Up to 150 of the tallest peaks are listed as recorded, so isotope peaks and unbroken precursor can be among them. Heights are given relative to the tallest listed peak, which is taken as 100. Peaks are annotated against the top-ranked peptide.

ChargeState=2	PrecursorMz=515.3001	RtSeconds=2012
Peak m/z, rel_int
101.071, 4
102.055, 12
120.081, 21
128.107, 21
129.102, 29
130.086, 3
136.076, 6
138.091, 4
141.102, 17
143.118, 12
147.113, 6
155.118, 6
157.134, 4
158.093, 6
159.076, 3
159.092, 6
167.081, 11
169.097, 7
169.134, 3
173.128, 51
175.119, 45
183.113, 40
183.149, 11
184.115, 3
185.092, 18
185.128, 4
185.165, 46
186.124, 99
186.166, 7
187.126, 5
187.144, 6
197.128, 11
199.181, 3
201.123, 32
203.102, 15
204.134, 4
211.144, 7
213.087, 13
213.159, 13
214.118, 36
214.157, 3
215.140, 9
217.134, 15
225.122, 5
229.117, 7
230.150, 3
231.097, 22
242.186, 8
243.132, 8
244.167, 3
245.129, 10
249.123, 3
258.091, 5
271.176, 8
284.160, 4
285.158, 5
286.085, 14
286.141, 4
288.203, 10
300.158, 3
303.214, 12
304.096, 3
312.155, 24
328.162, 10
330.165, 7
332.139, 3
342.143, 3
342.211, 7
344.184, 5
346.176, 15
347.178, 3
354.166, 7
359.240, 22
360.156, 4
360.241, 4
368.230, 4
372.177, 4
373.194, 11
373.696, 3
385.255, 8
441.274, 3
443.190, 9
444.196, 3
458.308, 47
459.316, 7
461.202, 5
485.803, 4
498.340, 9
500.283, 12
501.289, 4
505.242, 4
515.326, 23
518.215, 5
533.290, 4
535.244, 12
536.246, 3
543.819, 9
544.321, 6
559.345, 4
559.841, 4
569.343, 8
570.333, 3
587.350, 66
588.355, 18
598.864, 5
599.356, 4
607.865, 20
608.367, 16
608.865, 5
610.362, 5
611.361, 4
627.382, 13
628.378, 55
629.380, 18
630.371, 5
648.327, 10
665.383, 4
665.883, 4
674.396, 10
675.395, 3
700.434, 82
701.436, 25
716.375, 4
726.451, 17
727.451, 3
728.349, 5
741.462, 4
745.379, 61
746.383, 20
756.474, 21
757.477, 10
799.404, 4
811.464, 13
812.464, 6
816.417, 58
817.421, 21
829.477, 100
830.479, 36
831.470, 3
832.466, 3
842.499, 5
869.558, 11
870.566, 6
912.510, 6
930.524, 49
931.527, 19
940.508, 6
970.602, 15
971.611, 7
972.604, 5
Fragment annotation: y1+ = 175.12, y2+ = 288.20, y3+ = 359.24, y4+ = 458.31, y5+ = 587.35, y6+ = 700.43, y7+ = 829.48, y8+ = 930.52, b2+ = 201.12, b3+ = 330.17, y1-NH3+ = 158.09, y2-NH3+ = 271.18, y3-NH3+ = 342.21, y5-H2O+ = 569.34, y7-H2O+ = 811.46, y8-H2O+ = 912.51, b2-H2O+ = 183.11, b3-H2O+ = 312.16, a2+ = 173.13, internal EVA = 300.16, internal TEL = 344.18, internal ELE-H2O = 354.17, internal ELE = 372.18, imm. E = 102.06, b2-H2O+ iso1 = 184.12, y3+ iso1 = 360.24, y5+ iso1 = 588.36, y6+ iso1 = 701.44, y7-H2O+ iso1 = 812.46, y7+ iso1 = 830.48, y8+ iso1 = 931.53
Possible identities:
1. VTELEVALR [99%]
Modifications: none | Theoretical neutral mass: 1028.5866 Da | Error: -0.9 ppm | Backbone bonds with an ion: 8 of 8 | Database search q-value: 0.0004 | Organism: Equus caballus | Measured neutral mass: 1028.586 Da
Another precursor seems to contribute: VLDPFTIKPLDRK, charge 3, m/z 514.64; its peaks: y1+ = 147.11, b2+ = 213.16, y2+ = 303.21, y5+ = 628.38, y6+ = 756.47, y7+ = 869.56, y8+ = 970.60

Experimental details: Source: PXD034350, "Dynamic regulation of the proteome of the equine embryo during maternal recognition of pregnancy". Sample source (organism): Equus caballus. Peptides were produced with trypsin as the protease. Which instrument and fragmentation? Q Exactive HF and HCD.